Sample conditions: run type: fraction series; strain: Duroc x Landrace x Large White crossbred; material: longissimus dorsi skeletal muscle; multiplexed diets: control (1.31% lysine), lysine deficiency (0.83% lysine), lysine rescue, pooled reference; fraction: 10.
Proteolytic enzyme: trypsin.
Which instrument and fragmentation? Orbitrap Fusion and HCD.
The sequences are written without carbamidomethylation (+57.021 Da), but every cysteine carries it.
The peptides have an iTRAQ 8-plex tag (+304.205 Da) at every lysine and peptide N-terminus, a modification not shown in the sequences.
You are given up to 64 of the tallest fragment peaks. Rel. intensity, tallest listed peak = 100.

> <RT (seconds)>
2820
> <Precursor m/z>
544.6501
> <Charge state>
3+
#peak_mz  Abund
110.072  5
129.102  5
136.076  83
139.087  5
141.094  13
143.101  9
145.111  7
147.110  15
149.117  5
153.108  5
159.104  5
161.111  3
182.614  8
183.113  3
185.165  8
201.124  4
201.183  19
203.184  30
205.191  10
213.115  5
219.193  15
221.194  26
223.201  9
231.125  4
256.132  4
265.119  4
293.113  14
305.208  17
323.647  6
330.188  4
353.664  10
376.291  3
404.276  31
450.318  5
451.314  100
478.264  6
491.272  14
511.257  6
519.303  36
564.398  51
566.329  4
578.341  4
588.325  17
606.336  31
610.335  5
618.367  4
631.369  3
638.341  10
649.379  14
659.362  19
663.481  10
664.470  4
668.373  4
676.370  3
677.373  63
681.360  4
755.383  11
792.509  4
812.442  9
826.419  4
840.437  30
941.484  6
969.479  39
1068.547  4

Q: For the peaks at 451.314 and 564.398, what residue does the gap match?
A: The gap is 113.084, which matches leucine or isoleucine (L/I), residue mass 113.084.

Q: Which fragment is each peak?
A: 451.31 = y1 | 564.40 = y2 | 792.51 = y4 | 404.28 = b1 | 519.30 = b2 | 606.34 = b3 | 677.37 = b4 | 840.44 = b5 | 969.48 = b6 | 1068.55 = b7 | 588.33 = b3-H2O | 659.36 = b4-H2O | 578.34 = a3 | 649.38 = a4 | 812.44 = a5 | 941.48 = a6 | 265.12 = int(YE-CO) | 293.11 = int(YE) | 136.08 = Y immonium

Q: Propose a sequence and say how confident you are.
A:
  VDSAYEVIK, 99%

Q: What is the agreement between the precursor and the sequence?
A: That is an error of -6.5 ppm, since the calculated m/z is 544.6537.

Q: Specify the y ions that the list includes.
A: y1, y2 and y4.